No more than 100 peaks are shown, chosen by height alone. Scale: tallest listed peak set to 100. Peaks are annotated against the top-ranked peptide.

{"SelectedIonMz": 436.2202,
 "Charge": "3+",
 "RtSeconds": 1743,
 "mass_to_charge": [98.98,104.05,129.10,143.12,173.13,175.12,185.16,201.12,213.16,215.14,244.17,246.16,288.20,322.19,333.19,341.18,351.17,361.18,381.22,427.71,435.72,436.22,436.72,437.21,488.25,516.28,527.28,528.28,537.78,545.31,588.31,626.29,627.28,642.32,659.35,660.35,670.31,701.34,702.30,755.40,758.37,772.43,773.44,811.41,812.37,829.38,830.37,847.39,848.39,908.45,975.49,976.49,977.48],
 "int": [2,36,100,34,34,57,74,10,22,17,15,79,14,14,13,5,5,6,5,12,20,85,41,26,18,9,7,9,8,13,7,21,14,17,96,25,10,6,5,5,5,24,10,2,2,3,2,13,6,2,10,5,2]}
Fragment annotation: immonium M at 104.05, y1-18 at 129.10, y2 at 333.19, precursor^3+ at 436.22, y7^2+ at 488.25, y8^2+ at 537.78, y9^2+ at 588.31, y6-18 at 829.38, y6-17 at 830.37, y6 at 847.39, y6 isotope at 848.39, y7 at 975.49, y7 isotope at 976.49
Top candidate: MTVKEQQEWK
ID confidence: strong
PTMs: none
Chemical formula: C57H91N15O18S
Monoisotopic mass: 1305.6387 Da
Explained intensity: 28%
Cleavages seen: 5 of 9
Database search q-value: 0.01
Source protein: SNW domain-containing protein 1 (Snw1, Q9CSN1)
Location: 237-246
Observed mass: 1305.639 Da

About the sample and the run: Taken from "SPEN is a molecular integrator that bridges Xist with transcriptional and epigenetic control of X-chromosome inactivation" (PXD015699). Species sampled: Mus musculus. The sample: material: nuclear extract; extract: GFP-trap immunoprecipitate. Proteolytic enzyme: trypsin. Recorded with HCD fragmentation (instrument: Q Exactive HF-X).